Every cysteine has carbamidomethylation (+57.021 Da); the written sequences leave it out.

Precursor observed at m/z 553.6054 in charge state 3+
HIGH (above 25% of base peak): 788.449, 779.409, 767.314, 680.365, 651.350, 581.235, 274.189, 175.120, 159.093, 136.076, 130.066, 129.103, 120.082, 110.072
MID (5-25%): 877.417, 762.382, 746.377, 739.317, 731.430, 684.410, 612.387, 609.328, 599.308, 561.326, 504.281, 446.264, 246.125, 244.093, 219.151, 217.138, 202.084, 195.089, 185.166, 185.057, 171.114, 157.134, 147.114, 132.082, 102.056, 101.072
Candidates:
1. HGVDN[Deamidated]GWIQFTEVR | 90%
Mods: deamidation on N5
Calculated mass: 1657.7849 Da
Mass error: +5.7 ppm
Bonds covered: 8 of 13
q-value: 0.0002
Organism: Candida albicans
Ion assignments:
101.07 → Imm-Q
102.06 → Imm-E
110.07 → Imm-H
120.08 → Imm-F
159.09 → Imm-W
175.12 → y1+
195.09 → b2+
274.19 → y2+
504.28 → y4+
581.24 → b6+
651.35 → y5+
739.32 → a7+
762.38 → y6-NH3+
767.31 → b7+
779.41 → y6+

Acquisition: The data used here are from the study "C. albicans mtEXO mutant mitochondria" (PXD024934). Taxon: Candida albicans. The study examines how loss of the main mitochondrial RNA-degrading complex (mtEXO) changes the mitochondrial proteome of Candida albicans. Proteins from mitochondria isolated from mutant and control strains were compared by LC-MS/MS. Recorded for this sample: material: isolated mitochondria; extract: FASP trypsin digest. Proteins were digested with trypsin. How were the spectra acquired? On LTQ Orbitrap Elite, using HCD.